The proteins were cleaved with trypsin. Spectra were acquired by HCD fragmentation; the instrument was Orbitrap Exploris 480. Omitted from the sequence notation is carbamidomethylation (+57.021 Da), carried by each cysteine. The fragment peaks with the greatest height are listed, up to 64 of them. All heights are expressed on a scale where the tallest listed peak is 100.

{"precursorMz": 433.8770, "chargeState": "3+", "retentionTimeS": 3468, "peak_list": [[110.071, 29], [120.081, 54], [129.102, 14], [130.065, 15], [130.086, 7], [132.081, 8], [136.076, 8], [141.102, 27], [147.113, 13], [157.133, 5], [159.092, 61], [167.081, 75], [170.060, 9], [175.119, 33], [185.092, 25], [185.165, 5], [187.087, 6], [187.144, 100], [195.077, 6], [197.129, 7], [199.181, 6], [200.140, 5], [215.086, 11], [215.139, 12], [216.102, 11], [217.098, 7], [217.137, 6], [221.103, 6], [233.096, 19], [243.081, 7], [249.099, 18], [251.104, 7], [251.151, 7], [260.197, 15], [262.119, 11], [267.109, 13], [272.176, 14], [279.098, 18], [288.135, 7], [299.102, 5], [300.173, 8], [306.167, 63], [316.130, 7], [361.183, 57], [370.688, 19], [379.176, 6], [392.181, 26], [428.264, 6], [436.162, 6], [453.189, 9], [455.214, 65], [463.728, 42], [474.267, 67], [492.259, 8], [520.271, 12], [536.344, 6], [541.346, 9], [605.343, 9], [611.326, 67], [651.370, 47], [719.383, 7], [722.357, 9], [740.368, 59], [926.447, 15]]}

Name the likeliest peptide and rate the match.
EMLWEHLGER
Chance of being right: 99%

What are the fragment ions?
  175.119 y1
  361.183 y3
  474.267 y4
  611.326 y5
  306.167 y5++
  740.368 y6
  370.688 y6++
  926.447 y7
  463.728 y7++
  520.271 y8++
  722.357 y6-H2O
  455.214 y7-NH3++
  243.081 b2-H2O
  233.096 a2
  249.099 internal-EH-H2O
  251.151 internal-HL
  267.109 internal-EH
  272.176 internal-LW-CO
  288.135 internal-WE-CO
  300.173 internal-LW
  316.130 internal-WE
  453.189 internal-WEH
  110.071 imm(H)
  159.092 imm(W)